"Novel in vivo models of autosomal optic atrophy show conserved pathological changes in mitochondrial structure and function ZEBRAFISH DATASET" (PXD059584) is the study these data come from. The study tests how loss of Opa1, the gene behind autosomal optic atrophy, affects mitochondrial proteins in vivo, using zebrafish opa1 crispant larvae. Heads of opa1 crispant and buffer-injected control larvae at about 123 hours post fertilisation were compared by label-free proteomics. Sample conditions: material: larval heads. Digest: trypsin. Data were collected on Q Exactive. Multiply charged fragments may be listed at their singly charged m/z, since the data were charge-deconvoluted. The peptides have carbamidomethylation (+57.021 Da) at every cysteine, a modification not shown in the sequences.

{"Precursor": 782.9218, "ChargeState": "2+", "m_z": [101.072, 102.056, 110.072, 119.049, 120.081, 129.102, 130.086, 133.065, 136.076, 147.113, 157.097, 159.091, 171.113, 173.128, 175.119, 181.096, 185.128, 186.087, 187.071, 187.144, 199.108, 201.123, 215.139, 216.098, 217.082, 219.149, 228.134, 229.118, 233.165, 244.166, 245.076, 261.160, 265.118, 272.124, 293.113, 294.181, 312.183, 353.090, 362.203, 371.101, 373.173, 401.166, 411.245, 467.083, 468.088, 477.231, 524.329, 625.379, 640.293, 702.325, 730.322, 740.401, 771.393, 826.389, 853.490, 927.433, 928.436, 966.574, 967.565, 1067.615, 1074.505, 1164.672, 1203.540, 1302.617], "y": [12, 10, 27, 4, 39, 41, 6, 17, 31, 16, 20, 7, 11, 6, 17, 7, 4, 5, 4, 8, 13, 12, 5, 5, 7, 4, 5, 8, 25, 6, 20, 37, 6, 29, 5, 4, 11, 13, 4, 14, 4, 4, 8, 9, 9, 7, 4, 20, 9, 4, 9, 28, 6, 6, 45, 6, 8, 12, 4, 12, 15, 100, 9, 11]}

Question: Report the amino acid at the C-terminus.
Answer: Arginine (R)

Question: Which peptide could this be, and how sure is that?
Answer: GVDEPTIIDTLVHR, near certain

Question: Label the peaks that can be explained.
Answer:
| m/z | ion |
|---|---|
| 102.056 | immonium E |
| 110.072 | immonium H |
| 129.102 | a2 |
| 157.097 | b2 |
| 171.113 | internal PT-CO |
| 175.119 | y1 |
| 181.096 | internal PT-H2O |
| 187.144 | internal TI-CO |
| 199.108 | internal PT |
| 201.123 | internal ID-CO |
| 215.139 | internal TI |
| 217.082 | internal DT |
| 229.118 | internal ID |
| 245.076 | internal DE |
| 272.124 | b3 |
| 373.173 | a4 |
| 401.166 | b4 |
| 411.245 | y3 |
| 524.329 | y4 |
| 625.379 | y5 |
| 740.401 | y6 |
| 853.490 | y7 |
| 966.574 | y8 |
| 1067.615 | y9 |
| 1164.672 | y10 |

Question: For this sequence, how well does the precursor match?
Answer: The calculated m/z equals 782.9201; accordingly, the error equals +2.2 ppm.

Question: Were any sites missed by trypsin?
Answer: No, none.

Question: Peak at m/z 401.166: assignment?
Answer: The identity of the m/z 401.166 peak is b4: the first 4 residues (GVDE), charge 1+.